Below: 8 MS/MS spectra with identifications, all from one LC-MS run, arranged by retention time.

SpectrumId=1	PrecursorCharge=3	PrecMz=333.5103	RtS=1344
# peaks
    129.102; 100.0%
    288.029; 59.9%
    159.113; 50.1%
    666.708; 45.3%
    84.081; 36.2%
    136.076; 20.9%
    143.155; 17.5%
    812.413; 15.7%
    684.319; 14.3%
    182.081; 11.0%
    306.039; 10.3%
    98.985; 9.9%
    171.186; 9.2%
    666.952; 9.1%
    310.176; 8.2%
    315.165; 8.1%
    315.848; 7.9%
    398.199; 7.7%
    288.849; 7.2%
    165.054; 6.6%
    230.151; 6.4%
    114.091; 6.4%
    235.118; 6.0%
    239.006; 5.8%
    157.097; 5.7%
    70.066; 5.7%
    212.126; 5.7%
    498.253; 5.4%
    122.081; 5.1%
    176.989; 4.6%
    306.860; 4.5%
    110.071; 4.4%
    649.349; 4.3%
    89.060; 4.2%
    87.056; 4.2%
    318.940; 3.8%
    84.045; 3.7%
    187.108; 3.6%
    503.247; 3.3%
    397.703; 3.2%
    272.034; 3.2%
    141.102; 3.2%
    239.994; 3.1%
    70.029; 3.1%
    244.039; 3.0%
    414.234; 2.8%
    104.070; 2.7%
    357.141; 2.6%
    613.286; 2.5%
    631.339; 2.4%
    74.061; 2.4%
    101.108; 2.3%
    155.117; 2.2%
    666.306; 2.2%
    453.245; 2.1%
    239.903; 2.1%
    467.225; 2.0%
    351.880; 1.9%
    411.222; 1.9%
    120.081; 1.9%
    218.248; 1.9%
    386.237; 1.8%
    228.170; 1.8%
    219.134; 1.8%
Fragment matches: 74.061 [T immonium] | 84.081 [K-NH3 immonium] | 101.108 [K immonium] | 136.076 [Y immonium] | 159.113 [a2] | 182.081 [y1] | 187.108 [b2] | 310.176 [y2] | 315.165 [internal KAD] | 386.237 [b4] | 397.703 [y7-H2O^2] | 398.199 [y7-NH3^2] | 411.222 [y3] | 414.234 [internal VKAD] | 498.253 [y4] | 613.286 [y5] | 666.306 [y6-H2O] | 684.319 [y6] | 812.413 [y7]
Call: SVKADSTKY
Confidence: 99%
Molecular formula: C43H71N11O16
Matched intensity: 33%
Organism: Homo sapiens

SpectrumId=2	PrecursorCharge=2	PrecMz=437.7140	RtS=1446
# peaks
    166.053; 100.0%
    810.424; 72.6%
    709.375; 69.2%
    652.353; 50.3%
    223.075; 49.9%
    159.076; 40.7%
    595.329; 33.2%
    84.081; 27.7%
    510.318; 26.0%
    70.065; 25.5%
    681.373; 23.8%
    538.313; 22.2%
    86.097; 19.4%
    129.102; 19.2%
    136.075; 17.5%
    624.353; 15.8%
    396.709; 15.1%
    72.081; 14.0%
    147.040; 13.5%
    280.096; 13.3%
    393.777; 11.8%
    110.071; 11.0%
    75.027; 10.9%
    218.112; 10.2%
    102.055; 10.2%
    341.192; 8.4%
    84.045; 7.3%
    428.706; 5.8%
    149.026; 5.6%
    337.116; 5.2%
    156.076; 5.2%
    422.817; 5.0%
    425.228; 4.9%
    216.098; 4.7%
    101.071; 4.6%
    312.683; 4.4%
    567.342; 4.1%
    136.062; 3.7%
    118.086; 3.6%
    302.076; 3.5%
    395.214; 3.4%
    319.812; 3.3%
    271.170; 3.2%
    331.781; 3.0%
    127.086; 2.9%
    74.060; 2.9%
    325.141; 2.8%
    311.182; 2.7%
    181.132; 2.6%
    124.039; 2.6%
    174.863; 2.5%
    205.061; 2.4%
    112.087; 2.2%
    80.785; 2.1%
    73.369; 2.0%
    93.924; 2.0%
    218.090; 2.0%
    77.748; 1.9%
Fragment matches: 70.065 [P immonium] | 86.097 [L/I immonium] | 102.055 [y1-CH4SO] | 112.087 [R-NH3 immonium] | 127.086 [a2] | 159.076 [y2-CH4SO] | 166.053 [y1] | 216.098 [y3-CH4SO] | 223.075 [y2] | 280.096 [y3] | 311.182 [b3] | 337.116 [y4] | 425.228 [b5] | 428.706 [prec-H2O^2] | 510.318 [a6] | 538.313 [b6] | 595.329 [b7] | 624.353 [a8] | 652.353 [b8] | 709.375 [b9]
Call: GPRGGLGGGM(+15.99)
Confidence: 99%
Molecular formula: C34H59N13O12S
Matched intensity: 60%
Organism: Homo sapiens

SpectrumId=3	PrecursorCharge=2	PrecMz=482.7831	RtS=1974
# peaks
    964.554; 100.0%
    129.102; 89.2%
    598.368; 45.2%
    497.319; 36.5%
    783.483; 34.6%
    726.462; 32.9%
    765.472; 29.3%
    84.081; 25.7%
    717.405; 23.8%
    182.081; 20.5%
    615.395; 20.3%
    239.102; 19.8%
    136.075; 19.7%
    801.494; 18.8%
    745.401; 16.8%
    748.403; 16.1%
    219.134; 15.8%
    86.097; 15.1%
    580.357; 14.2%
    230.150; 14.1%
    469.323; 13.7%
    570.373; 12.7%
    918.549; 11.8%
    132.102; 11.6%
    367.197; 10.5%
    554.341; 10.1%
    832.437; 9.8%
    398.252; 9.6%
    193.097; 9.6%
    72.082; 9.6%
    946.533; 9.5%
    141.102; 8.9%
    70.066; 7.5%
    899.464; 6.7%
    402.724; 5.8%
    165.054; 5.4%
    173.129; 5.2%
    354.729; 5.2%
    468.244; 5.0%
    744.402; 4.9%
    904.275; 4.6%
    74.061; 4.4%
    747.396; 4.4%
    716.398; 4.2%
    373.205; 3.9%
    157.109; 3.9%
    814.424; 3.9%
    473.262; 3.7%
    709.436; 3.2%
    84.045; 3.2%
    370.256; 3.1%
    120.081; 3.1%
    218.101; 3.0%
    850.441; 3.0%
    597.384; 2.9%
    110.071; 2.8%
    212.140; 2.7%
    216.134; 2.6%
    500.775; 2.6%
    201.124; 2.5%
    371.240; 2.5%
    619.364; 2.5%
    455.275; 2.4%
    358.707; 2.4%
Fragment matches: 72.082 [V immonium] | 74.061 [T immonium] | 84.045 [Q-NH3 immonium] | 84.081 [K-NH3 immonium] | 86.097 [L/I immonium] | 136.075 [Y immonium] | 182.081 [y1] | 239.102 [y2] | 354.729 [b6-H2O^2] | 367.197 [y3] | 370.256 [a3] | 398.252 [b3] | 468.244 [y4] | 469.323 [a4] | 497.319 [b4] | 570.373 [a5] | 580.357 [b5-H2O] | 598.368 [b5] | 709.436 [b6-NH3] | 726.462 [b6] | 765.472 [b7-H2O] | 783.483 [b7] | 964.554 [prec]
Call: RQLVTKGY
Confidence: 99%
Molecular formula: C43H73N13O12
Matched intensity: 55%
Organism: Homo sapiens

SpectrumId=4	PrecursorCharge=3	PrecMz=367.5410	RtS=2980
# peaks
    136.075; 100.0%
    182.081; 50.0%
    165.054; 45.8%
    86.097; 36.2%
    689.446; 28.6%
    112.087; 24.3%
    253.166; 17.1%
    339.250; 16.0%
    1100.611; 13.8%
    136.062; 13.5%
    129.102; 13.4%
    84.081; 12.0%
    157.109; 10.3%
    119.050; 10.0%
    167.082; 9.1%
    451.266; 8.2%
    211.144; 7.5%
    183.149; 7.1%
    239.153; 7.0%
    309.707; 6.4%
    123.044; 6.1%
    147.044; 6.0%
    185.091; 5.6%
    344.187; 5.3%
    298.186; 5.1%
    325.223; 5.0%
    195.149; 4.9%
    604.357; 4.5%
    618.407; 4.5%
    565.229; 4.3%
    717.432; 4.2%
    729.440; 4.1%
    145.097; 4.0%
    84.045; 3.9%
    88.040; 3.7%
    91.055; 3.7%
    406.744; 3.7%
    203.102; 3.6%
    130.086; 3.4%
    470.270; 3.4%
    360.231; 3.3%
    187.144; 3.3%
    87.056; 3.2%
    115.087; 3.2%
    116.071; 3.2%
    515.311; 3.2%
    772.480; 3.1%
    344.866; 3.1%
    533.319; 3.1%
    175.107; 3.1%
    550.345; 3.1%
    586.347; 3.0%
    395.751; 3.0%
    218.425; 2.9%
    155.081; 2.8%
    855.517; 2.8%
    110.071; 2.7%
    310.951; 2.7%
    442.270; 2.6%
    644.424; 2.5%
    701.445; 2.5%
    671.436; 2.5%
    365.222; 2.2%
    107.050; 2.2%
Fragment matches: 84.081 [K-NH3 immonium] | 86.097 [L/I immonium] | 112.087 [R-NH3 immonium] | 136.075 [Y immonium] | 182.081 [y1] | 365.222 [b6-H2O^2] | 451.266 [b8-H2O^2] | 515.311 [b4-H2O] | 533.319 [b4] | 729.440 [b6-H2O] | 1100.611 [prec]
Call: RFKTITTAY
Confidence: 90%
Molecular formula: C51H81N13O14
Matched intensity: 43%
Organism: Homo sapiens

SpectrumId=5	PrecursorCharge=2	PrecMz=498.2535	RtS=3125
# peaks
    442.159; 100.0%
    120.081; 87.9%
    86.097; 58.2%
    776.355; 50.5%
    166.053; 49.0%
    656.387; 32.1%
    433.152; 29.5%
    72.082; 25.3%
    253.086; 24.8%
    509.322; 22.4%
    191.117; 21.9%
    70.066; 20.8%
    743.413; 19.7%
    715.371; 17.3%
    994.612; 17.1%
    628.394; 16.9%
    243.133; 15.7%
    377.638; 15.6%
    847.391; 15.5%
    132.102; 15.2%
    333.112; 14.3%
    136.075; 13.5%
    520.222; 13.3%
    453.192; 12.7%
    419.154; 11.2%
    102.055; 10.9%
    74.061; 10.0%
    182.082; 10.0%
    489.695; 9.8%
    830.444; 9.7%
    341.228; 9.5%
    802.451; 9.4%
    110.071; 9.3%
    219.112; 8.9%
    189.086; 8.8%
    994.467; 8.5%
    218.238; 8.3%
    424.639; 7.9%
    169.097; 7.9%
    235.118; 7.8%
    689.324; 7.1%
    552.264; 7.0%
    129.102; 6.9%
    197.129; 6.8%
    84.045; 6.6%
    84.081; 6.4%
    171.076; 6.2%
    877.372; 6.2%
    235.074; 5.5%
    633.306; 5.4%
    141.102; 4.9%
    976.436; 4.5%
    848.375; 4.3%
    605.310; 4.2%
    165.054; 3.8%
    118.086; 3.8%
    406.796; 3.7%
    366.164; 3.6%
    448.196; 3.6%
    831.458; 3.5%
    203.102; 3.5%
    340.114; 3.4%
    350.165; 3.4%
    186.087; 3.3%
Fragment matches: 70.066 [P immonium] | 86.097 [L/I immonium] | 102.055 [y1-CH4SO] | 120.081 [F immonium] | 166.053 [y1] | 189.086 [y2-CH4SO] | 235.074 [y2-H2O] | 253.086 [y2] | 340.114 [y3] | 341.228 [b3] | 509.322 [b5] | 628.394 [a6] | 656.387 [b6] | 743.413 [b7] | 802.451 [a8] | 830.444 [b8]
Call: RIAPAFSSM(+15.99)
Confidence: 99%
Molecular formula: C43H70N12O13S
Matched intensity: 40%
Organism: Homo sapiens

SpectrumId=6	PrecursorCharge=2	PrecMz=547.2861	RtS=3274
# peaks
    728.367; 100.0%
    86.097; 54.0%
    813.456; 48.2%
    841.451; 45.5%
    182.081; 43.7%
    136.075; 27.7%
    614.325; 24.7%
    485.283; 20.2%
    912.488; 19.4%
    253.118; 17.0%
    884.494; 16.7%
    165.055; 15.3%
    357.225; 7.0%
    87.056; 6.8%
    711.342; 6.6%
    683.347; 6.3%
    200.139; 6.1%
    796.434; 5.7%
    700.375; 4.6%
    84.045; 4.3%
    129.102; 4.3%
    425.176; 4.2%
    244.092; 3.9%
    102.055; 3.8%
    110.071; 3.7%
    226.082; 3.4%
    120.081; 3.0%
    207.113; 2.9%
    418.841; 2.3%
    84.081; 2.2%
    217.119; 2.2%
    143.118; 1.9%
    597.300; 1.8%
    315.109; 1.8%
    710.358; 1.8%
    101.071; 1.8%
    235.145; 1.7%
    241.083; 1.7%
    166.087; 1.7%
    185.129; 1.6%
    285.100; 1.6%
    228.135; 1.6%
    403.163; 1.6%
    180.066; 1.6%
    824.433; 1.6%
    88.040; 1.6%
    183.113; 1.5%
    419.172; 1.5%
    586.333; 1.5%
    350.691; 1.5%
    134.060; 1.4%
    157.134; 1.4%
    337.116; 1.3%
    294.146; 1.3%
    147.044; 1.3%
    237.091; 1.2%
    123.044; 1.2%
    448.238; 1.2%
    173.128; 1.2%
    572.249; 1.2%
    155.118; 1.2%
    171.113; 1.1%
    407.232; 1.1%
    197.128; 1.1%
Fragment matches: 84.045 [E-H2O immonium] | 86.097 [L/I immonium] | 87.056 [N immonium] | 101.071 [Q immonium] | 102.055 [E immonium] | 136.075 [Y immonium] | 157.134 [internal IA-CO] | 182.081 [y1] | 185.129 [internal IA] | 200.139 [internal NI-CO] | 226.082 [internal EN-H2O] | 228.135 [internal NI] | 244.092 [internal EN] | 253.118 [y2] | 357.225 [b3] | 448.238 [b8-NH3^2] | 485.283 [b4] | 586.333 [a5] | 597.300 [b5-NH3] | 614.325 [b5] | 700.375 [a6] | 710.358 [b6-H2O] | 711.342 [b6-NH3] | 728.367 [b6] | 813.456 [a7] | 824.433 [b7-NH3] | 841.451 [b7] | 884.494 [a8] | 912.488 [b8]
Call: RSLQENIAY
Confidence: 99%
Molecular formula: C47H76N14O16
Matched intensity: 85%
Organism: Homo sapiens

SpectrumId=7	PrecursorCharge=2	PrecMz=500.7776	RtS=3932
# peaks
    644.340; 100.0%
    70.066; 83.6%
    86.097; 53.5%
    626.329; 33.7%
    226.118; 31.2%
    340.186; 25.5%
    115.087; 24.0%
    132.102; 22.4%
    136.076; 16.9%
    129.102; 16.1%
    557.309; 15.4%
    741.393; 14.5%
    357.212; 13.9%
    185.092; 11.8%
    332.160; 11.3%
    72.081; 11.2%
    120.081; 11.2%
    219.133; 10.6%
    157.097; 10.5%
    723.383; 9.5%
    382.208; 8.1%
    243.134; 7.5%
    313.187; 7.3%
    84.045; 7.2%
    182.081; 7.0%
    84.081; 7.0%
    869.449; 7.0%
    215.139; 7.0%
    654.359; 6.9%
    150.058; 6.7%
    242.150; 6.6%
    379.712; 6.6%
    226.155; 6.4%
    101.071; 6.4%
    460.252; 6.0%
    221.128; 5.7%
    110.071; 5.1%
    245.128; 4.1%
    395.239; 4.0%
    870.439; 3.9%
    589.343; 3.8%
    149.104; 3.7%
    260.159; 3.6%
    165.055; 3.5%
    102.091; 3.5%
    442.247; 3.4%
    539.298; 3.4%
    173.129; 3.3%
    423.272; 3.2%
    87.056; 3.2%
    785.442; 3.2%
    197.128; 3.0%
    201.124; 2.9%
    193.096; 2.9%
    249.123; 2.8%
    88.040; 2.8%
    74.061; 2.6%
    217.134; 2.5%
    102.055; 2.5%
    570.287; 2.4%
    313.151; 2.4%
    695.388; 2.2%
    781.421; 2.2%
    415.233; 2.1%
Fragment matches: 70.066 [P immonium] | 84.045 [Q-NH3 immonium] | 84.081 [K-NH3 immonium] | 86.097 [L/I immonium] | 101.071 [Q immonium] | 120.081 [F immonium] | 132.102 [y1] | 157.097 [a2] | 185.092 [b2] | 217.134 [internal PF-CO] | 226.118 [internal PQ] | 226.155 [internal PK] | 242.150 [y2-H2O] | 243.134 [y2-NH3] | 245.128 [internal PF] | 260.159 [y2] | 313.151 [internal SPQ] | 313.187 [b3] | 332.160 [internal PFS] | 340.186 [y3-NH3] | 357.212 [y3] | 460.252 [internal KPFS] | 539.298 [b5-H2O] | 557.309 [b5] | 626.329 [b6-H2O] | 644.340 [b6] | 654.359 [internal PKPFSP] | 723.383 [b7-H2O] | 741.393 [b7] | 869.449 [b8]
Call: SPKPFSPQL
Confidence: 99%
Molecular formula: C47H73N11O13
Matched intensity: 74%
Organism: Homo sapiens

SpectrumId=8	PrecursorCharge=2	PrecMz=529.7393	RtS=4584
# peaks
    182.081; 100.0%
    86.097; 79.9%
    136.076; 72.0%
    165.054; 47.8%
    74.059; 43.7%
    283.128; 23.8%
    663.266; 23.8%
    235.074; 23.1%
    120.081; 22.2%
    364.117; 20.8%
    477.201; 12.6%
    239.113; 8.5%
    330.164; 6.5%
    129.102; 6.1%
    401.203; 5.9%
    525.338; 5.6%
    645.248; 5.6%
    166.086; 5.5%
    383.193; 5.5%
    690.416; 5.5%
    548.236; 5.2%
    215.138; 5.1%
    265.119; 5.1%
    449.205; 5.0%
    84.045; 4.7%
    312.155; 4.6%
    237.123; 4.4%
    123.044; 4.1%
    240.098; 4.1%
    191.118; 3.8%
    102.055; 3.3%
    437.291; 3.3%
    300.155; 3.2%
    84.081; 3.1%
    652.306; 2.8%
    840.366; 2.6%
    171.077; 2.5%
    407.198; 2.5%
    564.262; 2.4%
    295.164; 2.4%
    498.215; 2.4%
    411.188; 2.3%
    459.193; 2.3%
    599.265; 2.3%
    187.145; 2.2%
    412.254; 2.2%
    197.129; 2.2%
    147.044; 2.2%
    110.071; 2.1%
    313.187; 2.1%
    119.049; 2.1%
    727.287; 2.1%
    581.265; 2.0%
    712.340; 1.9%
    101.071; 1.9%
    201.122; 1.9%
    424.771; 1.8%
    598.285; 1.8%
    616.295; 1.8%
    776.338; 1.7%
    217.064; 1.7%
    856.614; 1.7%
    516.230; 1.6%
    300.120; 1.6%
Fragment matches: 74.059 [T immonium] | 84.045 [E-H2O immonium] | 86.097 [L/I immonium] | 102.055 [E immonium] | 136.076 [Y immonium] | 171.077 [b2-CH4SO] | 182.081 [y1] | 187.145 [internal LT-CO] | 197.129 [internal LT-H2O] | 215.138 [internal LT] | 217.064 [b2-H2O] | 235.074 [b2] | 265.119 [y2-H2O] | 283.128 [y2] | 300.120 [b3-CH4SO] | 300.155 [internal IAD] | 312.155 [internal SEI-H2O] | 330.164 [internal SEI] | 364.117 [b3] | 401.203 [internal SEIA] | 449.205 [a4] | 459.193 [b4-H2O] | 477.201 [b4] | 548.236 [b5] | 564.262 [y5-H2O] | 599.265 [b6-CH4SO] | 645.248 [b6-H2O] | 663.266 [b6]
Call: M(+15.99)SEIADLTY
Confidence: 99%
Molecular formula: C45H71N9O18S
Matched intensity: 73%
Organism: Homo sapiens

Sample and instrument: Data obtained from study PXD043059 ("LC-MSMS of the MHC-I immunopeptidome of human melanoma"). Organism(s): Homo sapiens. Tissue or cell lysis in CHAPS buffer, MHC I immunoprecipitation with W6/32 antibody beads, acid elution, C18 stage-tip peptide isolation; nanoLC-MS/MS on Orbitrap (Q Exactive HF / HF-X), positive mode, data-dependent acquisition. Conditions of this sample: extract: MHC class I immunoprecipitated peptides. No protease digestion was performed before the peptides were measured.